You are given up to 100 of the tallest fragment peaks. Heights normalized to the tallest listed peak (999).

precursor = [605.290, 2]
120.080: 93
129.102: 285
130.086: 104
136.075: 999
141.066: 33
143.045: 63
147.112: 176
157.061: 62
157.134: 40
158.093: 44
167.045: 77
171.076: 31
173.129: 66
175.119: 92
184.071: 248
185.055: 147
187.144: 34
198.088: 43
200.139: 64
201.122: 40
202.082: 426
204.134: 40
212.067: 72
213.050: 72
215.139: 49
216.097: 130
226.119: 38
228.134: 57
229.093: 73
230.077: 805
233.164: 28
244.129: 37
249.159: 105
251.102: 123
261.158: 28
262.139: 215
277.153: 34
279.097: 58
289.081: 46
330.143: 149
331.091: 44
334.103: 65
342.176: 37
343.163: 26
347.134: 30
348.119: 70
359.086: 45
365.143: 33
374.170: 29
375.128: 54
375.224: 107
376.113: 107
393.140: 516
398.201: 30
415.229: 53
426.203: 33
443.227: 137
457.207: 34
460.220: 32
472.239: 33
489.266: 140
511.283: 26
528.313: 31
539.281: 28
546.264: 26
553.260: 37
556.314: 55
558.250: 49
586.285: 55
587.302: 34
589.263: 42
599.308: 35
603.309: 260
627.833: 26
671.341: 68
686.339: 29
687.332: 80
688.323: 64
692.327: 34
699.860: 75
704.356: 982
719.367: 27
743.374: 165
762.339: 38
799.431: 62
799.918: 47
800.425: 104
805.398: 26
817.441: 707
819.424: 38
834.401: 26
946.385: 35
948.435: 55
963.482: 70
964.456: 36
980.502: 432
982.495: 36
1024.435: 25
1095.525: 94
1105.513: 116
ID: NDYLTNNIDK
Confidence: 0.99
PTMs: none
Formula: C51H80N14O20
Intensity explained: 74%
Cleavages seen: 9 of 9
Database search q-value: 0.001
Neutral mass: 1208.565 Da
Matched peaks: 136.08 is imm(Y), 704.36 is y6, 230.08 is b2, 817.44 is y7, 393.14 is b3, 980.50 is y8, 202.08 is a2, 129.10 is y1-H2O, 603.31 is y5, 262.14 is y2, 147.11 is y1, 330.14 is internal TNN, 489.27 is y4, 443.23 is internal LTNN, 216.10 is internal TN, 251.10 is internal DY-CO, 375.22 is y3, 376.11 is b3-NH3, 249.16 is internal YL-CO, 130.09 is y1-NH3, 1095.53 is y9, 687.33 is y6-NH3, 229.09 is internal NN, 212.07 is b2-H2O, 213.05 is b2-NH3, 963.48 is y8-NH3, 200.14 is internal NI-CO, 799.43 is y7-H2O, 279.10 is internal DY, 228.13 is internal NI, 586.29 is y5-NH3, 948.44 is b8, 375.13 is b3-H2O, 215.14 is internal LT, 198.09 is internal TN-H2O, 589.26 is b5-H2O, 244.13 is y2-H2O, 342.18 is internal NNI, 187.14 is internal LT-CO, 457.21 is internal NNID, 277.15 is internal YL, 365.14 is a3, 472.24 is y4-NH3, 686.34 is y6-H2O, 343.16 is internal NID

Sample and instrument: Proteins were cut into peptides with trypsin. Acquired on Q Exactive HF with HCD.